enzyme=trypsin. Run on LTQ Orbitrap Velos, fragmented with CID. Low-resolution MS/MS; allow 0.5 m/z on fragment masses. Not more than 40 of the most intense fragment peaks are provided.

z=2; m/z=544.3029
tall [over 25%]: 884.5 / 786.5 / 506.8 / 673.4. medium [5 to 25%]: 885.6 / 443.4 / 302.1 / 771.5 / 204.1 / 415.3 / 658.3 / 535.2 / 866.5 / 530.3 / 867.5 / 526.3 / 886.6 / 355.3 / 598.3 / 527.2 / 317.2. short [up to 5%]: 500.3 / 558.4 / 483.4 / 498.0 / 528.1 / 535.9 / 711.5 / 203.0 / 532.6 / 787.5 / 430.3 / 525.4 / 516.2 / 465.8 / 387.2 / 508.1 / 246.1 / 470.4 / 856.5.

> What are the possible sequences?
1. SDVLDQLLKG, probability 99%

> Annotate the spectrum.
b2 at 203.0, y2 at 204.1, b3 at 302.1, y3 at 317.2, a4 at 387.2, b4 at 415.3, y4 at 430.3, y8++ at 443.4, b9++ at 506.8, b5 at 530.3, parent-H2O++ at 535.2, y5 at 558.4, b6 at 658.3, y6 at 673.4, b7 at 771.5, y7 at 786.5, y7 M+1 at 787.5, a8 at 856.5, b8-H2O at 866.5, b8 at 884.5, y8 at 885.6, y8 M+1 at 886.6

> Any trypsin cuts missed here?
It contains 1, located after K9.

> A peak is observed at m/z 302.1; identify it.
m/z 302.1 represents b3, namely the first 3 residues (SDV), charge 1+.

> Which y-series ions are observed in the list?
y2, y3, y4, y5, y6, y7 and y8.

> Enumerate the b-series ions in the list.
b2, b3, b4, b5, b6, b7, b8 and b9.